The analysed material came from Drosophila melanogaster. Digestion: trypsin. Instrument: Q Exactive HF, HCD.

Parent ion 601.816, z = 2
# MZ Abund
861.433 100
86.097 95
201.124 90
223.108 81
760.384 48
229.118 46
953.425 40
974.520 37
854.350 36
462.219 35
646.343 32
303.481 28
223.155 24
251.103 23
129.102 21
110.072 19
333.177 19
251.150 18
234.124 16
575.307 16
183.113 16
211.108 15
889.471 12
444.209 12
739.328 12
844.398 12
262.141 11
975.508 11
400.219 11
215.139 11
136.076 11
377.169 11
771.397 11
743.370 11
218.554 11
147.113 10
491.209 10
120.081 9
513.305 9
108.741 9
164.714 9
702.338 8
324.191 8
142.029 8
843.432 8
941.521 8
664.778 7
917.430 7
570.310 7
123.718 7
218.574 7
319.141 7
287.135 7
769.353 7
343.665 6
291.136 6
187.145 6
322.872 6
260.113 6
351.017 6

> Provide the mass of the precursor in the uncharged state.
First m/z − 1.00728, then × 2: 1201.617 Da.

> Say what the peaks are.
147.113 y1 | 262.141 y2 | 333.177 y3 | 462.219 y4 | 575.307 y5 | 646.343 y6 | 760.384 y7 | 861.433 y8 | 974.520 y9 | 229.118 b2 | 129.102 y1-H2O | 444.209 y4-H2O | 843.432 y8-H2O | 844.398 y8-NH3 | 211.108 b2-H2O | 324.191 b3-H2O | 201.124 a2 | 187.145 int(IT-CO) | 215.139 int(IT) | 287.135 int(TNA) | 400.219 int(ITNA) | 86.097 imm L/I

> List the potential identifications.
EVITNAIEADK
ID confidence: 99%
Runners-up: none found

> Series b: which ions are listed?
b2.

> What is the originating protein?
ALG-2 interacting protein X (ALiX, Q9VB05), residues 500 to 510.